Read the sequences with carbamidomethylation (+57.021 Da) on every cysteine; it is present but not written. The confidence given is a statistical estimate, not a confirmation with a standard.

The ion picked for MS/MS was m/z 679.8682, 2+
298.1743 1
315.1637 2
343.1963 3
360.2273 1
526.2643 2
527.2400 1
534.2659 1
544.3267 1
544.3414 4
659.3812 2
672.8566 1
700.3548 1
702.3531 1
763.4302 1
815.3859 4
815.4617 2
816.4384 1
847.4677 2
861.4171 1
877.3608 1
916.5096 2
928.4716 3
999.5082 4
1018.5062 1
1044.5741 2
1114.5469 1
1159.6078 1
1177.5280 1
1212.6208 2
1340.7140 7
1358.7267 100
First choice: KADQTGVDLANVK
Estimated probability: 99%
Calculated monoisotopic mass: 1357.7201 Da | Precursor error: +1.3 ppm | Taxon: Caulobacter vibrioides | Cleavage: one end was not made by the enzyme
Fragment ions: 315.16 [b3]; 343.20 [y3-NH3]; 360.23 [y3]; 526.26 [b5-H2O]; 527.24 [b5-NH3]; 544.34 [y5]; 659.38 [y6]; 700.35 [b7]; 815.39 [b8]; 815.46 [y8]; 916.51 [y9]; 928.47 [b9]; 999.51 [b10]; 1044.57 [y10]; 1159.61 [y11]; 1212.62 [b12]; 1358.73 [parent]

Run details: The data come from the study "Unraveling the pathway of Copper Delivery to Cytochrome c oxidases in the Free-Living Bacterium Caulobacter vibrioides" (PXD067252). The origin of the sample is Caulobacter vibrioides NA1000. Sample conditions: strain: NA1000; material: whole cells. Digestion enzyme: trypsin. The mass spectrometer used for acquisition was timsTOF Pro.